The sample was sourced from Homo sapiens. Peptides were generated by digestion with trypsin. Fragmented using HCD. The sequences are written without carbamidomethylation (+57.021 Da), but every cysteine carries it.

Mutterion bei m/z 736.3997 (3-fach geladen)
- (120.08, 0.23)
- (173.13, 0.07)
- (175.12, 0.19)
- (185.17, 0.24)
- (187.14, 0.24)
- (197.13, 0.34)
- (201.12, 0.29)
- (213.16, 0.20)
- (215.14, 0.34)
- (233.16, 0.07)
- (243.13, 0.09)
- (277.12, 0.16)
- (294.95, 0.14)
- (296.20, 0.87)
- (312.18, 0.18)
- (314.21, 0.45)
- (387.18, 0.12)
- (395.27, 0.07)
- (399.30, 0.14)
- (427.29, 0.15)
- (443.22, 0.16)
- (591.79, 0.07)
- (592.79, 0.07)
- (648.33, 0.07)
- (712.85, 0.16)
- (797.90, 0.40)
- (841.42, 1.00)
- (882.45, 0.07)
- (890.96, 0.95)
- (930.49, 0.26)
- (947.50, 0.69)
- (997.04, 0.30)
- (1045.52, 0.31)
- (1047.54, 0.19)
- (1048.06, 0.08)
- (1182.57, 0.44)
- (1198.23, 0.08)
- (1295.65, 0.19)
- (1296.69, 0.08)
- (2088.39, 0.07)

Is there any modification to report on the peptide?
Nope.

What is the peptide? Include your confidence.
LTVLVSGLEIHDSSSLLMHR, 0.99

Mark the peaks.
173.13 (internal-TV-CO) | 175.12 (y1+) | 185.17 (internal-VL-CO) | 187.14 (a2+) | 197.13 (b2-H2O+) | 201.12 (internal-TV) | 213.16 (internal-VL) | 215.14 (b2+) | 243.13 (internal-LE) | 296.20 (b3-H2O+) | 312.18 (y2+) | 314.21 (b3+) | 387.18 (internal-SGLE) | 399.30 (a4+) | 427.29 (b4+) | 443.22 (y3+) | 591.79 (y10++) | 648.33 (y11++) | 712.85 (y12++) | 797.90 (y14++) | 841.42 (y15++) | 882.45 (y16-NH3++) | 890.96 (y16++) | 930.49 (y8+) | 947.50 (y17++) | 997.04 (y18++) | 1045.52 (y9+) | 1182.57 (y10+) | 1295.65 (y11+)